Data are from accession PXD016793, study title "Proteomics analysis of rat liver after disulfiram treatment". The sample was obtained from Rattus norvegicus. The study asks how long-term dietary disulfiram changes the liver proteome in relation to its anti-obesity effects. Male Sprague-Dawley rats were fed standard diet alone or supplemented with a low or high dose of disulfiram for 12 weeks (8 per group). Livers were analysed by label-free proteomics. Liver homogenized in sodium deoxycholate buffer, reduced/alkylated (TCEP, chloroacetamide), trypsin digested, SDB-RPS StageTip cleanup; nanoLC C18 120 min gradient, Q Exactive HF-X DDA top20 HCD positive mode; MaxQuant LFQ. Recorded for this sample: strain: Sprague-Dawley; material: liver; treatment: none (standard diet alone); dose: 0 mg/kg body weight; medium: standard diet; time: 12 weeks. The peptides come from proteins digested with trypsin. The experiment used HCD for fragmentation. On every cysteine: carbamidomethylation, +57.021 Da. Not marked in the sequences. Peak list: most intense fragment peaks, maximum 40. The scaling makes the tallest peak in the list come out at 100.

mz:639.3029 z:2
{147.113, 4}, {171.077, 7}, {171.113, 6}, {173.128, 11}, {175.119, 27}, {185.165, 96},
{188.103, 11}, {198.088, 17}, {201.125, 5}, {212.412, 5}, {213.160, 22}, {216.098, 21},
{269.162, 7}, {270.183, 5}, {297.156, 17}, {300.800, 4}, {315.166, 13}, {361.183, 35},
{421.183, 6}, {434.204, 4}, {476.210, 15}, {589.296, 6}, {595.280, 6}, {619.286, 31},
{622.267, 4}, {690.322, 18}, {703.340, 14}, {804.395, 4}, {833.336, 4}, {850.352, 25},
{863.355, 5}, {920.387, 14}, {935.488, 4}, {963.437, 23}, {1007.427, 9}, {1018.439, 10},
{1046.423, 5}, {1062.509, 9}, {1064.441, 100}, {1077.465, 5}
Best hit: NTVICAPTGCGK
Assignment confidence: very strong, 99%
PTMs: only the fixed ones
Formula: C51H88N16O18S2
Calculated monoisotopic mass: 1276.5904 Da
Precursor mass error: +0.7 ppm
Explained intensity: 31%
Backbone bonds with an ion: 7 of 11
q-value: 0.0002
Residues whose order the peaks leave open: N1-T2, P7-T8, G9-G11
Matched peaks:
mz,ion
147.113,y1
421.183,y4
619.286,y6
690.322,y7
850.352,y8
963.437,y9
1062.509,y10
216.098,b2
315.166,b3
198.088,b2-H2O
297.156,b3-H2O
188.103,a2